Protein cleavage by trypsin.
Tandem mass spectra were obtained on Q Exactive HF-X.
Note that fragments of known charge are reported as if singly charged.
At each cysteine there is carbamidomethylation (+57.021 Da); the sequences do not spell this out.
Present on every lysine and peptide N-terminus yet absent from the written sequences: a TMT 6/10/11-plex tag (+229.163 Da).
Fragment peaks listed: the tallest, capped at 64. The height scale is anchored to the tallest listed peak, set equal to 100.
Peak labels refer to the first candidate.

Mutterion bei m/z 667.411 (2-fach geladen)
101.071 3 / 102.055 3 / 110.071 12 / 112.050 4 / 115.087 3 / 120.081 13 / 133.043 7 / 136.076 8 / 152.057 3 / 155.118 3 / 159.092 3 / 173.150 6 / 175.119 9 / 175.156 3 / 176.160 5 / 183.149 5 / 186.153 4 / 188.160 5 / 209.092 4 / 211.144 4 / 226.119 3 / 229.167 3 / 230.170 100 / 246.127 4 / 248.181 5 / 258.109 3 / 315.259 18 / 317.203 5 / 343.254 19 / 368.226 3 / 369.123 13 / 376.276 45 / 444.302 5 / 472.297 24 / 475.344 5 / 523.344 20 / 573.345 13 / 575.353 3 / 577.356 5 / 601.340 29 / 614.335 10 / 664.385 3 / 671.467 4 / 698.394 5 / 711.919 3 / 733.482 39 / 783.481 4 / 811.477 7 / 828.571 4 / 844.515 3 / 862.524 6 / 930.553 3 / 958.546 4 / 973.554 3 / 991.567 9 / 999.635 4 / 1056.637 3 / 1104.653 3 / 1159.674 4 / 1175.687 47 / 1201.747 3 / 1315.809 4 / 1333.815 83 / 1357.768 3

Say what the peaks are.
102.055 (E immonium), 120.081 (F immonium), 230.170 (tag ion), 315.259 (a1), 343.254 (b1), 376.276 (y1), 444.302 (a2), 472.297 (b2), 523.344 (y2), 573.345 (a3), 601.340 (b3), 698.394 (b4), 733.482 (y4), 783.481 (a5), 811.477 (b5), 844.515 (y5-H2O), 862.524 (y5), 930.553 (a6), 958.546 (b6), 973.554 (y6-H2O), 991.567 (y6), 1333.815 (parent)

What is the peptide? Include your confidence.
IEEPLFK (probable, 85%); or another sequence or form (unlikely, 15%)

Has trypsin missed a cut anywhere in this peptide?
No.